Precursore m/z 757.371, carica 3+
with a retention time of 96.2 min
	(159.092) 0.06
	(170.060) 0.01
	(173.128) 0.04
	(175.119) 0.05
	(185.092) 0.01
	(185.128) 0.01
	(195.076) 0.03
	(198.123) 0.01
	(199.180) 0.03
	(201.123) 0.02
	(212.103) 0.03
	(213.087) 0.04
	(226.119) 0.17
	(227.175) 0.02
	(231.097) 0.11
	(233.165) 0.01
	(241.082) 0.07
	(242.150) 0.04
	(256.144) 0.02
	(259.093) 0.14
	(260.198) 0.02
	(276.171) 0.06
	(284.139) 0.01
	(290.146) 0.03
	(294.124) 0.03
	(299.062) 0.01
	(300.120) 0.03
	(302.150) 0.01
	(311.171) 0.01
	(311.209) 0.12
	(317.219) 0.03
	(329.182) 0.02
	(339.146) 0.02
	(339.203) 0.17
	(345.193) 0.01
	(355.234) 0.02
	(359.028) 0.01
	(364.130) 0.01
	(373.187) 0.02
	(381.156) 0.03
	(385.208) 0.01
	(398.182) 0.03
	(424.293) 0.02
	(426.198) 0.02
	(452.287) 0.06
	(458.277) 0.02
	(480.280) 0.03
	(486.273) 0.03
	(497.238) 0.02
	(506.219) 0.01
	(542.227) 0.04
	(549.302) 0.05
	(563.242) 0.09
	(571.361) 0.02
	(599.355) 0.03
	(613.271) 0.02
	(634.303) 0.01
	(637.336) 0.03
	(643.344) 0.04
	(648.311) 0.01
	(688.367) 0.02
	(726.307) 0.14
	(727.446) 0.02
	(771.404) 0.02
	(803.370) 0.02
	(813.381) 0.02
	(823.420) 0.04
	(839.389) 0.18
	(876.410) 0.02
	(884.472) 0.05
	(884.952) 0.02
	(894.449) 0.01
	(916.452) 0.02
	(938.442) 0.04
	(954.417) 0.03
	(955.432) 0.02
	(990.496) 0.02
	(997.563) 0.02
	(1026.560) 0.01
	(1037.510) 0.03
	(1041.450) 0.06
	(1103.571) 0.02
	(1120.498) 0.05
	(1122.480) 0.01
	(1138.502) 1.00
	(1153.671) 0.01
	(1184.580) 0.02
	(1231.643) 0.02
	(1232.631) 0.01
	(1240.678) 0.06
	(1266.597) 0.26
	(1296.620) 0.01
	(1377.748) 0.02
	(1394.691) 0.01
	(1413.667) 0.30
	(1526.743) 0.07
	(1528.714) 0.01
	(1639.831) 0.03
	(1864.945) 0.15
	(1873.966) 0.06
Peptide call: EEFPGAIIFKPSDIYGSEDR
Reliability: 99%
Mods: none | Molecular formula: C103H152N24O34 | Calculated monoisotopic mass: 2269.0903 Da | Explained intensity: 68% | Cleavages seen: 15 of 19 | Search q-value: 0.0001 | Measured neutral mass: 2269.091 Da
Fragment annotation:
- y1, 175.119
- internal-PS, 185.092
- internal-AI, 185.128
- internal-II-CO, 199.180
- internal-PGA, 226.119
- internal-II, 227.175
- a2, 231.097
- b2-H2O, 241.082
- internal-GAI, 242.150
- b2, 259.093
- internal-FK, 276.171
- y2, 290.146
- internal-PSD, 300.120
- internal-FPG, 302.150
- internal-PGAI, 339.203
- internal-GAII, 355.234
- internal-FPGA, 373.187
- internal-PGAII, 452.287
- y4, 506.219
- b5-H2O, 542.227
- y5, 563.242
- internal-PGAIIF, 599.355
- y6, 726.307
- y7, 839.389
- y8, 954.417
- y9, 1041.450
- y10-H2O, 1120.498
- y10, 1138.502
- y11, 1266.597
- y12, 1413.667
- y13, 1526.743
- y14, 1639.831
- y17, 1864.945
Another precursor seems to contribute: NPWPNVDAHSGVLLQYYGLK/3 at m/z 757.72, with b2 212.103, y2 260.198, y3 317.219, b3 398.182, y4 480.280, y5 643.344, y6 771.404, y12 1377.748

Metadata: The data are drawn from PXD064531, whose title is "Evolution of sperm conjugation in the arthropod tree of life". Experimental condition: organism: Cuerna striata; material: spermatostyles (pooled from several males); extract: SDS-PAGE gel slice, in-gel tryptic digest; fraction: gel slice 3. Digestion of the proteins employed trypsin. What were the spectra measured on? Orbitrap Fusion Lumos.